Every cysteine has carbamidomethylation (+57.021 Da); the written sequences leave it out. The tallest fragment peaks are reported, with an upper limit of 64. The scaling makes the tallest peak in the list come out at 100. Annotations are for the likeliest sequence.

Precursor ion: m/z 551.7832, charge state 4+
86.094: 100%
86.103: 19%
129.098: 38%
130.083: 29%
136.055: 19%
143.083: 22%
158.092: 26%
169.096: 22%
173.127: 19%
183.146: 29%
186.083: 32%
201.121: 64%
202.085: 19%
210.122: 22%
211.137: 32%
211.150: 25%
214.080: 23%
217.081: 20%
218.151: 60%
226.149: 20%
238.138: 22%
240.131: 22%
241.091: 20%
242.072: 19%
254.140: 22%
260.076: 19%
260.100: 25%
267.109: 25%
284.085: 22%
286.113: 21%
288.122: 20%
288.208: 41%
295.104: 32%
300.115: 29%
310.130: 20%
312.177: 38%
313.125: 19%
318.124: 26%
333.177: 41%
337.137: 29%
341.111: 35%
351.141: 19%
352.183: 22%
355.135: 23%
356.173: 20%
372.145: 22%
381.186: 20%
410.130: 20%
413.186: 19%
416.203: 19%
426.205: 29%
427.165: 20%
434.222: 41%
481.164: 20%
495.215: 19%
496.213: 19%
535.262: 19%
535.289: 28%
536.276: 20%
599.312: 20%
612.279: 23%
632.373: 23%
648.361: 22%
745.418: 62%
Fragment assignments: {"y2": 218.15, "y3": 333.18, "y4": 434.22, "y5": 535.26, "y6": 648.36, "y7": 745.42, "y2-NH3": 201.12, "y11-NH3++": 536.28, "b3-NH3": 284.09, "b4-NH3": 341.11, "b5-H2O": 427.17, "a2": 158.09, "imm L/I": 86.09}
First choice: NADGSLAIVSTSNAGTPLTTDAK
Confidence: moderate
Other candidates: nothing close
Neutral mass: 2203.104 Da

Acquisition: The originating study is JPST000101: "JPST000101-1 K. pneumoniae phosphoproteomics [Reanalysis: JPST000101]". Biological source: Klebsiella pneumoniae. Sample details: extract: phosphopeptide enrichment. Enzymatic digestion was performed using trypsin. The mass spectrometer used for acquisition was TripleTOF 5600.